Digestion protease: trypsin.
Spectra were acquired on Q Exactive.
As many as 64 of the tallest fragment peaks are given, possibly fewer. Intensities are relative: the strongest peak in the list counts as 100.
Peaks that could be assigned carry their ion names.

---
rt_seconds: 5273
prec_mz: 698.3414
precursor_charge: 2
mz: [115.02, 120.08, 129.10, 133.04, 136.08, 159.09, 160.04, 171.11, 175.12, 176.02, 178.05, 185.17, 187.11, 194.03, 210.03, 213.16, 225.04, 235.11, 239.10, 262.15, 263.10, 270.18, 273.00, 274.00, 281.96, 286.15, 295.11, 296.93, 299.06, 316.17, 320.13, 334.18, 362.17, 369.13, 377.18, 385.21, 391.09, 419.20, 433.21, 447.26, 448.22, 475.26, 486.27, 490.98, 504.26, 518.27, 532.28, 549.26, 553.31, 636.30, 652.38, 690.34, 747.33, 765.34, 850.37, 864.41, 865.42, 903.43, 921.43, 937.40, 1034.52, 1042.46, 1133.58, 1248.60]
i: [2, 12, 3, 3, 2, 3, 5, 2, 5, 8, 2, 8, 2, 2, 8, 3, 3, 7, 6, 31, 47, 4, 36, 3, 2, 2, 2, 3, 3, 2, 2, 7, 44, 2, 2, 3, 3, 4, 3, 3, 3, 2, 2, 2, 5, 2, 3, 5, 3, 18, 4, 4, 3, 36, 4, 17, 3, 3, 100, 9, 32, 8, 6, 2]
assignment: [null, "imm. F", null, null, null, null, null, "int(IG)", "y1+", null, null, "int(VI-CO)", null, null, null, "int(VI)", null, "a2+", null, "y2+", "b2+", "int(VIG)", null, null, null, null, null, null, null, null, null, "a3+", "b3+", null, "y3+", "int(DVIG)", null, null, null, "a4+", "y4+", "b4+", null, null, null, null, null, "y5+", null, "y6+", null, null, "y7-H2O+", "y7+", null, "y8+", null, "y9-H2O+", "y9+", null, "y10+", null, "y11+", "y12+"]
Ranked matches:
1. FDVIGVESTADSR: secure
Calculated mass: 1394.6678 Da; Error: +0.3 ppm; Intensity explained: 71%; Bonds covered: 12 of 12; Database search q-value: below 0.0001; Measured neutral mass: 1394.668 Da; Residues whose order the peaks leave open: none
Looks chimeric with: ERPVAVC(cam)DDISC(cam)WSQNR (3+), giving 286.15: b2+, 553.31: b5+, 652.38: b6+, 690.34: y5+, 850.37: y6+, 937.40: y7+, 1042.46: b9+